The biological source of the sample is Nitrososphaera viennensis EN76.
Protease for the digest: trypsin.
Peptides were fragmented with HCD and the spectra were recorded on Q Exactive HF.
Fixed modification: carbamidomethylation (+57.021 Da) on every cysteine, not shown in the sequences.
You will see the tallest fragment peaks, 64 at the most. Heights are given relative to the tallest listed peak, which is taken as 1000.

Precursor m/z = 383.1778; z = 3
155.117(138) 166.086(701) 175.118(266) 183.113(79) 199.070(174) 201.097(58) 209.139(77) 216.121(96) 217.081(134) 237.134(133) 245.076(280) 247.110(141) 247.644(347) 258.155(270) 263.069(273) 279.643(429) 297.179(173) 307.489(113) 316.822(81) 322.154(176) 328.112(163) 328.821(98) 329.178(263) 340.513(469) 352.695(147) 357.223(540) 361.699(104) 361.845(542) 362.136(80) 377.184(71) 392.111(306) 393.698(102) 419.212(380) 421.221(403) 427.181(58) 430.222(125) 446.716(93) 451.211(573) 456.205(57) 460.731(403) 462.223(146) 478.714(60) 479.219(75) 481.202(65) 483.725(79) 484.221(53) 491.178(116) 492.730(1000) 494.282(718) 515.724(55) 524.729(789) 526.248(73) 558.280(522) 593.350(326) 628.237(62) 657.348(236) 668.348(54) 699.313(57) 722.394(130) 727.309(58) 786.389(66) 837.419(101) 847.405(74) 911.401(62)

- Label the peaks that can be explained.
  175.118 y(1) | 322.154 y(2) | 421.221 y(3) | 558.280 y(4) | 279.643 y(4)++ | 657.348 y(5) | 329.178 y(5)++ | 786.389 y(6) | 393.698 y(6)++ | 451.211 y(7)++ | 524.729 y(8)++ | 247.110 b(2) | 362.136 b(3) | 491.178 b(4) | 727.309 b(6) | 258.155 y(2)-CH4SO | 357.223 y(3)-CH4SO | 494.282 y(4)-CH4SO | 247.644 y(4)-CH4SO++ | 593.350 y(5)-CH4SO | 297.179 y(5)-CH4SO++ | 722.394 y(6)-CH4SO | 361.699 y(6)-CH4SO++ | 837.419 y(7)-CH4SO | 419.212 y(7)-CH4SO++ | 492.730 y(8)-CH4SO++ | 515.724 y(8)-H2O++ | 183.113 b(2)-CH4SO | 427.181 b(4)-CH4SO | 526.248 b(5)-CH4SO | 699.313 a(6) | 361.845 p-CH4SO+++ | 392.111 M[Oxidation]DE internal | 481.202 DEVH internal

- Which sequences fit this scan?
  VM[Oxidation]DEVHVM[Oxidation]R
Match probability: 0.99
Next best: none

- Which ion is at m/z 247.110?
  It is b(2) at m/z 247.110: the first 2 residues (VM), charge 1+.